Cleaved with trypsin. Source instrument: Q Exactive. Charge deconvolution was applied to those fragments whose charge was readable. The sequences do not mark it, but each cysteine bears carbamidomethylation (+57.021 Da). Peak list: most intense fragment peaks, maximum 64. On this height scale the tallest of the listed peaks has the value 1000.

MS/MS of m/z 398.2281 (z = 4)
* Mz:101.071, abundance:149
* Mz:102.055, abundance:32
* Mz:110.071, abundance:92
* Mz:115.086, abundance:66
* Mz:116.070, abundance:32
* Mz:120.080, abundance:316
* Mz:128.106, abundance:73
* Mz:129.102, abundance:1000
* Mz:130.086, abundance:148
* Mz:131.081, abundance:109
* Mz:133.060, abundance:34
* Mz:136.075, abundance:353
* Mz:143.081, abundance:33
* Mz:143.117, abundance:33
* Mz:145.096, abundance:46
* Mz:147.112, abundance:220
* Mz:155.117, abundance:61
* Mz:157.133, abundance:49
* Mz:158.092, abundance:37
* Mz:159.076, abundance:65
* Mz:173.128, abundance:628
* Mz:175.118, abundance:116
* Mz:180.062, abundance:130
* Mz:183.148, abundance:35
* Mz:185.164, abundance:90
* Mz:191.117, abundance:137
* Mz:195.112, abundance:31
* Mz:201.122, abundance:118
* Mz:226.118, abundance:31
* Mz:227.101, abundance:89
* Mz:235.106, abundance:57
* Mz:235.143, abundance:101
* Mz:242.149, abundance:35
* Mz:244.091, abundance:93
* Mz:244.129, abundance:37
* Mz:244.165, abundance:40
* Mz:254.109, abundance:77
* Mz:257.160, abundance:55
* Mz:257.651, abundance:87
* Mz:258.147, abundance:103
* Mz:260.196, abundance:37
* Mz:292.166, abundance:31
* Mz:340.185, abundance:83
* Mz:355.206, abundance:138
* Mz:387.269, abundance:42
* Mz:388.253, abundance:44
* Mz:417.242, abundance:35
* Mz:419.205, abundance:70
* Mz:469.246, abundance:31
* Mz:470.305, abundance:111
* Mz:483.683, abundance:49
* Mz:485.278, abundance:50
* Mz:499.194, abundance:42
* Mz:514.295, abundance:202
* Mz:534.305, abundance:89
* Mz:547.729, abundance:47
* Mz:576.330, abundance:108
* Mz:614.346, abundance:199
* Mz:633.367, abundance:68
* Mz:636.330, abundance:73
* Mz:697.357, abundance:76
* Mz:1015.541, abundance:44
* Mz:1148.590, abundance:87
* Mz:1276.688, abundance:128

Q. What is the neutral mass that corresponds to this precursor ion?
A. Subtract 1.00728 from the m/z and multiply the result by 4: 1588.883 Da.

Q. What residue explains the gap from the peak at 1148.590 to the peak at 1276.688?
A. The peaks are 128.098 apart, matching lysine (K) with residue mass 128.095.

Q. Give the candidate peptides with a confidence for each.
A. TVIKDQYKPEIQK 99%

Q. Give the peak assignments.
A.
imm Q: 101.071
imm E: 102.055
y(1)-H2O: 129.102
y(1)-NH3: 130.086
imm Y: 136.075
y(1): 147.112
a(2): 173.128
b(2): 201.122
y(2)-H2O: 257.160
y(2)-NH3: 258.147
PEI internal: 340.185
y(3): 388.253
y(5): 614.346
y(9): 1148.590
y(10): 1276.688

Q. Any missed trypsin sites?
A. The number of missed sites is 1: after K4.